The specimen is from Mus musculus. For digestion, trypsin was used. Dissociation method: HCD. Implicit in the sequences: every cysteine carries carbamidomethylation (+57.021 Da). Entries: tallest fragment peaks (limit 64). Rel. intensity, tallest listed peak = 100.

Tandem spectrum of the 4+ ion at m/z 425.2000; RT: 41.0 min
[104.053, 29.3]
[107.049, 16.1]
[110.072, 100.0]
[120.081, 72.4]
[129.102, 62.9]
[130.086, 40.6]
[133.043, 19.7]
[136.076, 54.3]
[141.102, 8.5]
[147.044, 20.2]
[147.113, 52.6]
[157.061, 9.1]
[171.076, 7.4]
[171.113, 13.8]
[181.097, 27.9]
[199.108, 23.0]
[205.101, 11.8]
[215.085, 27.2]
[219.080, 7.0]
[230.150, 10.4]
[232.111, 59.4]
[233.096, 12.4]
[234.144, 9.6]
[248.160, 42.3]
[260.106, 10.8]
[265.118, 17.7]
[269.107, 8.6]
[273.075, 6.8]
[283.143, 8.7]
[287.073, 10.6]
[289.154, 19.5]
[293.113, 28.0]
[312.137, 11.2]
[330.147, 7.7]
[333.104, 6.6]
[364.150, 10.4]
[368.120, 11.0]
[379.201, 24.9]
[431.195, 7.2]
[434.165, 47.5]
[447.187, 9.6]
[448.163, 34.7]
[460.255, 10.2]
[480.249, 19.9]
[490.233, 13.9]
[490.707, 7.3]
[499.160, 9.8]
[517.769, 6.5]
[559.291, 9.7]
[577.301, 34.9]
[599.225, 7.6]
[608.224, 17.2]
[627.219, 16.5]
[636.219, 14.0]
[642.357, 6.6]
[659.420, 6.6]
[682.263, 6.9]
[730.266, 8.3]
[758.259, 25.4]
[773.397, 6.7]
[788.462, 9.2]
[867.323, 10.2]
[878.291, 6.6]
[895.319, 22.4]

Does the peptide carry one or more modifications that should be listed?
No, there is none to report.

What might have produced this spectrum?
CVDDHMHLIPTMTK
Posterior probability: 99%

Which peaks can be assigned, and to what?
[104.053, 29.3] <Imm-M>
[107.049, 16.1] <n/a>
[110.072, 100.0] <Imm-H>
[120.081, 72.4] <n/a>
[129.102, 62.9] <y1-H2O>
[130.086, 40.6] <y1-NH3>
[133.043, 19.7] <a1>
[136.076, 54.3] <n/a>
[141.102, 8.5] <n/a>
[147.044, 20.2] <n/a>
[147.113, 52.6] <y1>
[157.061, 9.1] <n/a>
[171.076, 7.4] <n/a>
[171.113, 13.8] <int. PT-CO>
[181.097, 27.9] <y3-H2O^2>
[199.108, 23.0] <int. PT>
[205.101, 11.8] <int. TM-CO>
[215.085, 27.2] <int. TM-H2O>
[219.080, 7.0] <n/a>
[230.150, 10.4] <y2-H2O>
[232.111, 59.4] <a2>
[233.096, 12.4] <int. TM>
[234.144, 9.6] <n/a>
[248.160, 42.3] <y2>
[260.106, 10.8] <b2>
[265.118, 17.7] <n/a>
[269.107, 8.6] <int. HM>
[273.075, 6.8] <n/a>
[283.143, 8.7] <n/a>
[287.073, 10.6] <n/a>
[289.154, 19.5] <y5^2>
[293.113, 28.0] <n/a>
[312.137, 11.2] <int. PTM-H2O>
[330.147, 7.7] <int. PTM>
[333.104, 6.6] <n/a>
[364.150, 10.4] <n/a>
[368.120, 11.0] <int. DDH>
[379.201, 24.9] <y3>
[431.195, 7.2] <int. PTMT>
[434.165, 47.5] <n/a>
[447.187, 9.6] <n/a>
[448.163, 34.7] <b7^2>
[460.255, 10.2] <n/a>
[480.249, 19.9] <y4>
[490.233, 13.9] <n/a>
[490.707, 7.3] <n/a>
[499.160, 9.8] <int. DDHM>
[517.769, 6.5] <n/a>
[559.291, 9.7] <y5-H2O>
[577.301, 34.9] <y5>
[599.225, 7.6] <a5>
[608.224, 17.2] <n/a>
[627.219, 16.5] <b5>
[636.219, 14.0] <n/a>
[642.357, 6.6] <n/a>
[659.420, 6.6] <n/a>
[682.263, 6.9] <n/a>
[730.266, 8.3] <a6>
[758.259, 25.4] <b6>
[773.397, 6.7] <n/a>
[788.462, 9.2] <n/a>
[867.323, 10.2] <a7>
[878.291, 6.6] <n/a>
[895.319, 22.4] <b7>

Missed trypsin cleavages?
None were missed.

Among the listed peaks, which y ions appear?
y1, y2, y3, y4 and y5.